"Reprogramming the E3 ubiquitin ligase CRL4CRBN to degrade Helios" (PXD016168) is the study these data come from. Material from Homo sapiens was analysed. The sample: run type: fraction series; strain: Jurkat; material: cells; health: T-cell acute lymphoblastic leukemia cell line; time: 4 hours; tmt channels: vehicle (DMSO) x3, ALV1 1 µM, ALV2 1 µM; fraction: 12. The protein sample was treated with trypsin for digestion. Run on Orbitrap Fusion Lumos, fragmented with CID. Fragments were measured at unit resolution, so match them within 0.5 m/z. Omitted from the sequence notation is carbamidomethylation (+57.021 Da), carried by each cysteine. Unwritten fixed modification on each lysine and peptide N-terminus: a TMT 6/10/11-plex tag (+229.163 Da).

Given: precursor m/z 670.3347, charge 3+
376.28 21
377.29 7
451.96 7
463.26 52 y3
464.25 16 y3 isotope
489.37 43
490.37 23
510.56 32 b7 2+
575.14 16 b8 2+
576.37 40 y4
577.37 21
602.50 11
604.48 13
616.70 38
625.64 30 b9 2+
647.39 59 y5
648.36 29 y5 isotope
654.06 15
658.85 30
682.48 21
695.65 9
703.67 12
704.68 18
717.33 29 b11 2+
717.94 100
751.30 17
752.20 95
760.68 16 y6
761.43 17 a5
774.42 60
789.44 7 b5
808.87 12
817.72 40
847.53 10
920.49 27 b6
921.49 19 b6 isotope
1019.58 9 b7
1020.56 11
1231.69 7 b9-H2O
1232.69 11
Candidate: DVEDTMVETIALCQR
ID confidence: 99%
Not ruled out: none in contention
PTMs: only the fixed ones; Elemental formula: C80[13C]4H142N21[15N]O30S2; Explained intensity: 39%; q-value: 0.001; Protein match: Vacuolar protein sorting-associated protein 8 homolog (VPS8, Q8N3P4); Protein positions: 1115-1129; Precursor neutral mass: 2007.982 Da; Order not fixed by the main ion series: D1-T5, C13-R15